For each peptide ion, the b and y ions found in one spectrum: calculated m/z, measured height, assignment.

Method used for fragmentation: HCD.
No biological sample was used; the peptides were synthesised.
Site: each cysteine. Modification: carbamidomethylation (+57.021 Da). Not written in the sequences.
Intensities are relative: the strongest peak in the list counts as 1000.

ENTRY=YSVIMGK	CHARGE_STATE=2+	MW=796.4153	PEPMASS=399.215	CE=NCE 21
147.113 31 = y1
204.134 204 = y2
224.633 3 = y4²⁺
251.103 601 = b2
274.167 47 = y5²⁺
317.683 10 = y6²⁺
335.175 337 = y3
350.171 56 = b3
448.259 503 = y4
463.255 22 = b4
547.327 1000 = y5
594.296 4 = b5
634.359 1000 = y6

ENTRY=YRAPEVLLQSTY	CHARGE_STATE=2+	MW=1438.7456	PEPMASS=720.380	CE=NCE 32
182.081 244 = y1
283.129 279 = y2
320.172 40 = b2
358.690 33 = b6²⁺
370.161 57 = y3
391.209 47 = b3
415.232 180 = b7²⁺
471.774 95 = b8²⁺
498.219 39 = y4
535.803 36 = b9²⁺
579.319 28 = b10²⁺
611.304 19 = y5
617.304 226 = b5
716.373 459 = b6
829.457 1000 = b7
942.541 704 = b8
1070.599 457 = b9
1157.631 141 = b10
1258.679 27 = b11

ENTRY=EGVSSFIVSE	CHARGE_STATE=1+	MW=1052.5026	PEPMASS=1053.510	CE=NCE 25
148.060 6 = y1
187.071 15 = b2
235.092 57 = y2
286.140 43 = b3
334.161 62 = y3
373.172 72 = b4
460.204 99 = b5
594.313 93 = y5
607.272 488 = b6
681.345 36 = y6
720.356 1000 = b7
768.377 38 = y7
819.425 679 = b8
867.446 12 = y8
906.457 170 = b9
924.467 8 = y9

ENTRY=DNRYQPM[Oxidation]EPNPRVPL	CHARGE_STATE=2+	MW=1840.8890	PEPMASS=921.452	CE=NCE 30
229.155 147 = y2
386.178 75 = b3
549.242 25 = b4
581.377 87 = y5
677.300 109 = b5
757.844 146 = b12²⁺
792.473 378 = y7
807.378 76 = b13²⁺
855.904 89 = b14²⁺
863.938 1000 = y14²⁺
1050.431 86 = b8
1165.603 95 = y10
1261.527 46 = b10
1293.662 22 = y11
1456.725 35 = y12

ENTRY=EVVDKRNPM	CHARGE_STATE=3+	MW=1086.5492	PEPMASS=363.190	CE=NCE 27
150.058 27 = y1
229.118 13 = b2
247.111 149 = y2
323.179 576 = y5²⁺
361.154 7 = y3
380.692 742 = y6²⁺
430.226 1000 = y7²⁺
479.761 85 = y8²⁺
517.255 82 = y4
645.350 126 = y5
760.377 157 = y6

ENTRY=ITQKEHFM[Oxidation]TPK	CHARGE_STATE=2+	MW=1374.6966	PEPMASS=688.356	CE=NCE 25
215.139 157 = b2
244.166 760 = y2
345.213 307 = y3
581.290 300 = y9²⁺
631.814 1000 = y10²⁺
639.317 312 = y5
737.394 191 = b6
776.376 385 = y6
905.419 430 = y7
1033.514 250 = y8
1132.546 414 = b9
1161.572 186 = y9

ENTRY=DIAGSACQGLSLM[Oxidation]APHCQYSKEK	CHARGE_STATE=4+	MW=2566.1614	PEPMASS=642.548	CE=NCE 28
147.113 101 = y1
229.118 574 = b2
300.155 151 = b3
444.209 41 = b5
515.246 46 = b6
532.250 71 = y13³⁺
588.777 131 = y9²⁺
624.296 306 = y10²⁺
684.982 180 = y17³⁺
697.813 344 = y11²⁺
708.661 97 = y18³⁺
754.355 252 = y12²⁺
756.678 93 = y20³⁺
780.357 561 = y21³⁺
797.871 1000 = y13²⁺
854.413 231 = y14²⁺
860.357 188 = b9
882.924 603 = y15²⁺
946.953 228 = y16²⁺
1026.969 89 = y17²⁺

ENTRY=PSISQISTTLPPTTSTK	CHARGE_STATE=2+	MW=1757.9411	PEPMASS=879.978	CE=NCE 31
147.113 16 = y1
185.092 133 = b2
248.160 20 = y2
298.176 81 = b3
335.193 34 = y3
385.208 84 = b4
436.240 32 = y4
513.267 128 = b5
537.288 21 = y5
626.351 93 = b6
634.341 79 = y6
713.383 103 = b7
731.393 1000 = y7
814.430 4 = b8
844.477 92 = y8
915.478 14 = b9
945.525 56 = y9
1028.562 25 = b10
1046.573 71 = y10
1133.605 221 = y11
1246.689 74 = y12
1374.747 25 = y13
1461.780 39 = y14

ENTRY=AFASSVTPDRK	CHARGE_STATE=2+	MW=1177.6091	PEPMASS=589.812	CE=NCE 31
147.113 84 = y1
219.113 964 = b2
290.150 363 = b3
303.214 205 = y2
358.208 25 = y6²⁺
377.182 103 = b4
401.725 92 = y7²⁺
445.241 251 = y8²⁺
464.214 23 = b5
480.759 359 = y9²⁺
515.294 569 = y4
554.293 230 = y10²⁺
563.282 33 = b6
616.341 971 = y5
715.410 531 = y6
761.383 71 = b8
802.442 642 = y7
889.474 1000 = y8
960.511 982 = y9